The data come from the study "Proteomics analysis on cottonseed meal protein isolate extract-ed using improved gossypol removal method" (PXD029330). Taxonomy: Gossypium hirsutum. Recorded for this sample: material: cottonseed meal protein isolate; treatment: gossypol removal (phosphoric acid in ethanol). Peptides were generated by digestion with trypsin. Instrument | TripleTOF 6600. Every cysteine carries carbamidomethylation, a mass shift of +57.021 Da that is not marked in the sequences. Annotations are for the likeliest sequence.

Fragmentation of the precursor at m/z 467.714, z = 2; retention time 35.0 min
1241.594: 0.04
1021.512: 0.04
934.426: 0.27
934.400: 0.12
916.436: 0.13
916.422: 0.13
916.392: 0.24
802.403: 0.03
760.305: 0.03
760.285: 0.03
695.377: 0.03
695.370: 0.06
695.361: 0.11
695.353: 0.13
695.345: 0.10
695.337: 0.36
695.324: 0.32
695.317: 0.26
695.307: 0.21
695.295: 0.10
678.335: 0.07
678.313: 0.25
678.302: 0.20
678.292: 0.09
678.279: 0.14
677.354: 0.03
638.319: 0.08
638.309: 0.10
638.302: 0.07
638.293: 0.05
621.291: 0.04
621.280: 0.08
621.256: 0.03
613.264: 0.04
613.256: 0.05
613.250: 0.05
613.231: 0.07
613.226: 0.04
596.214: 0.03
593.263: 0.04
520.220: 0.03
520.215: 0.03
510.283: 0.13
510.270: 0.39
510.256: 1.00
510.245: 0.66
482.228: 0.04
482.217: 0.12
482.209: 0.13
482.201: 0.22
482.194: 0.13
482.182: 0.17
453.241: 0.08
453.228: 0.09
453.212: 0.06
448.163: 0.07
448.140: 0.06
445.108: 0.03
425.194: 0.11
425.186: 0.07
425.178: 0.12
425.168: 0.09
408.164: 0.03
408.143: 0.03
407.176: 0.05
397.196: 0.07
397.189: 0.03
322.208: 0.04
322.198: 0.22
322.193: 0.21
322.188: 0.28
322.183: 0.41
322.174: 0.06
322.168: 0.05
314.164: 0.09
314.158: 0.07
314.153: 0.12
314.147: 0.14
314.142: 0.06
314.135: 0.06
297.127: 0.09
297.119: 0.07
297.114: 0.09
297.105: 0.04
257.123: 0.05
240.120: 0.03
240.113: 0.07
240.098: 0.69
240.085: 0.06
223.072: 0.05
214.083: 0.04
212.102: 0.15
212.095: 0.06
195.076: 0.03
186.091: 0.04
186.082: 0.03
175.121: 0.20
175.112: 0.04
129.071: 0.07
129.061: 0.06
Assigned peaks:
m/z 175.121: y1 +R
m/z 322.188: y2 +F
m/z 453.228: y3 +M
m/z 510.245: y4 +G
m/z 638.309: y5 +Q
m/z 695.324: y6 +G
m/z 240.098: b2 +(-17.03)-QQ
m/z 297.119: b3 +G
m/z 425.178: b4 +Q
m/z 482.201: b5 +G
m/z 613.231: b6 +M
m/z 760.305: b7 +F
m/z 621.280: y5-NH3
m/z 678.302: y6-NH3
m/z 223.072: b2-NH3
m/z 596.214: b6-NH3
m/z 212.102: a2
m/z 934.426: precursor
m/z 314.147: QGQ internal
Proposed peptides:
1) (-17.03)-QQGQGMFR, probability 99%
Modified residues: cyclisation to pyroglutamate on the N-terminus
Chemical formula: C39H59N13O12S
Theoretical neutral mass: 933.4127 Da
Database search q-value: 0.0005
Order taken from the database: Q1-Q2